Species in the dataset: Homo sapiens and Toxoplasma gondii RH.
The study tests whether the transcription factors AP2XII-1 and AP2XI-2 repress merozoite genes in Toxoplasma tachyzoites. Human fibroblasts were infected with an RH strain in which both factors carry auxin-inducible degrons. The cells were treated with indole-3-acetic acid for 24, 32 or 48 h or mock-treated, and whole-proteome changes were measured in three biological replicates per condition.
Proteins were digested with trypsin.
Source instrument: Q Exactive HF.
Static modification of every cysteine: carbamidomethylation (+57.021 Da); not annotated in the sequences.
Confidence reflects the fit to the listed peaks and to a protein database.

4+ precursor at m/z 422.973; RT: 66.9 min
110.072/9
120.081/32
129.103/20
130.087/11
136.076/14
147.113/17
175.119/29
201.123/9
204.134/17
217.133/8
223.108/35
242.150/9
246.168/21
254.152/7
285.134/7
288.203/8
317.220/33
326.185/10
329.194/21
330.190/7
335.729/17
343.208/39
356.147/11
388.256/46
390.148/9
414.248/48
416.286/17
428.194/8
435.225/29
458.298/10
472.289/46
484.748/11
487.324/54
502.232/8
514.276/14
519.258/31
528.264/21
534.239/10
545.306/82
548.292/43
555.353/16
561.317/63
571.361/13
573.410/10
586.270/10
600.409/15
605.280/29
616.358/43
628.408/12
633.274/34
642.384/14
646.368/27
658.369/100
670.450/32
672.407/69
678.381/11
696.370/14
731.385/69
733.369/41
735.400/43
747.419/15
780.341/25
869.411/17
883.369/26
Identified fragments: 147.113 -> y(1) | 204.134 -> y(2) | 317.220 -> y(3) | 416.286 -> y(4) | 514.276 -> b(4) | 869.411 -> b(7) | 484.748 -> b(8)++ | 528.264 -> b(9)++ | 129.103 -> y(1)-H2O | 130.087 -> y(1)-NH3 | 519.258 -> b(9)-H2O++ | 110.072 -> H immonium | 120.081 -> F immonium
Likeliest peptide: KTFHPEEVSAM[Oxidation]VLGK
Confidence in the match: fairly high, 90%
Modified residues: oxidation on M11